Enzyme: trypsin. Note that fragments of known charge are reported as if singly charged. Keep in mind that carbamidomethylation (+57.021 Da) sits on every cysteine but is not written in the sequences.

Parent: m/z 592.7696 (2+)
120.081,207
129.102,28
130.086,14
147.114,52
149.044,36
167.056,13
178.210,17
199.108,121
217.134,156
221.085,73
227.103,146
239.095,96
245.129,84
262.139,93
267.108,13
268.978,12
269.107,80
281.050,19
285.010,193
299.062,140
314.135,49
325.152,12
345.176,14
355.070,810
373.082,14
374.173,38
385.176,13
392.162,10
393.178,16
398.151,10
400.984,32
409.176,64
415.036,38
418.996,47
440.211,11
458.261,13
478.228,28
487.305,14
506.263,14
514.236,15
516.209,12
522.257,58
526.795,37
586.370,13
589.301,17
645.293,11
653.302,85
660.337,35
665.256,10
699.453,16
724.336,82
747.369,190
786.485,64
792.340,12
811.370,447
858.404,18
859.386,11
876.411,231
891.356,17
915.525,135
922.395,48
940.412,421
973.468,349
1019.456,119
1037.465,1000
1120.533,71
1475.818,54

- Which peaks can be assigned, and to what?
  147.114 is y1 | 262.139 is y2 | 409.176 is y3 | 522.257 is y4 | 653.302 is y5 | 724.336 is y6 | 811.370 is y7 | 940.412 is y8 | 1037.465 is y9 | 245.129 is b2 | 374.173 is b3 | 129.102 is y1-H2O | 130.086 is y1-NH3 | 345.176 is y3-CH4SO | 458.261 is y4-CH4SO | 589.301 is y5-CH4SO | 660.337 is y6-CH4SO | 747.369 is y7-CH4SO | 876.411 is y8-CH4SO | 922.395 is y8-H2O | 973.468 is y9-CH4SO | 1019.456 is y9-H2O | 514.236 is b5-H2O | 217.134 is a2 | 199.108 is internal PE-CO | 227.103 is internal PE | 314.135 is internal PES | 516.209 is internal PESAM | 120.081 is immonium F

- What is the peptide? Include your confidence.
  FPESAMIM[+15.9949]DK (90%); FPESAM[+15.9949]IMDK (10%)
The site of the modification is ambiguous.

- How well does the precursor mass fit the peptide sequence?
  The calculated m/z equals 592.7699; accordingly, the error equals -0.6 ppm.

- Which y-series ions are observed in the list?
  y1, y2, y3, y4, y5, y6, y7, y8 and y9.

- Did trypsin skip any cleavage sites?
  It has none.

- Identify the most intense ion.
  The ion y9 gives the peak at m/z 1037.465; it corresponds to the last 9 residues (PESAMIMDK), charge 1+.